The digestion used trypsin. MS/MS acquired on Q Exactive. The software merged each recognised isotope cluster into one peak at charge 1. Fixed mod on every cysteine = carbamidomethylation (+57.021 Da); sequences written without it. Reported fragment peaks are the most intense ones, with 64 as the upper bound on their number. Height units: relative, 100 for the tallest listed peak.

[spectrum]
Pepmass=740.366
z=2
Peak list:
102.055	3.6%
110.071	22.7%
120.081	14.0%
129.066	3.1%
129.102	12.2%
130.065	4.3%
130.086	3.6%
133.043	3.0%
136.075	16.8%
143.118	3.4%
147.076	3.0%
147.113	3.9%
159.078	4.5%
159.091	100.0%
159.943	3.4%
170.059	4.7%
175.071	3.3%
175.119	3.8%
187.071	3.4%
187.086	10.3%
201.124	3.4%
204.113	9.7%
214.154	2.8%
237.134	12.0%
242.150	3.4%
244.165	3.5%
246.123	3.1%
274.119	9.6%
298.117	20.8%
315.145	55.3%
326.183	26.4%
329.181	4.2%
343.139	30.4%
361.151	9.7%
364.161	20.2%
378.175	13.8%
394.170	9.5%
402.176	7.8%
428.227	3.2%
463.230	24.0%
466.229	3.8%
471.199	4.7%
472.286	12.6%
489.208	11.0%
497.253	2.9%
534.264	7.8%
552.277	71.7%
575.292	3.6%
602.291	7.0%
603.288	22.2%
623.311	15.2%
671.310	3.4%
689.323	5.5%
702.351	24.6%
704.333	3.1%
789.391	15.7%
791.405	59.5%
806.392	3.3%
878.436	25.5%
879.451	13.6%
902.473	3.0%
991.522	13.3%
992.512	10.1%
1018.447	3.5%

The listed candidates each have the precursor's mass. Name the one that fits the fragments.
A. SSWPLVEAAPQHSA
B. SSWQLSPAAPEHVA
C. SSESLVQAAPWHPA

It is B, SSWQLSPAAPEHVA. Match counts for b and y ions: 2 for A, 11 for B and 2 for C.

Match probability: 99%
Assigned peaks: 326.183 is y3; 552.277 is y5; 623.311 is y6; 791.405 is y8; 878.436 is y9; 991.522 is y10; 175.071 is b2; 361.151 is b3; 489.208 is b4; 602.291 is b5; 689.323 is b6; 534.264 is y5-H2O; 343.139 is b3-H2O; 471.199 is b4-H2O; 671.310 is b6-H2O; 147.076 is a2; 201.124 is int. LS; 214.154 is int. QL-CO; 237.134 is int. HV; 242.150 is int. QL; 246.123 is int. SW-CO; 274.119 is int. SW; 315.145 is int. WQ; 329.181 is int. QLS; 364.161 is int. PEH; 402.176 is int. SWQ; 428.227 is int. WQL; 463.230 is int. PEHV; 466.229 is int. PAAPE; 603.288 is int. PAAPEH; 102.055 is imm. E; 110.071 is imm. H; 159.091 is imm. W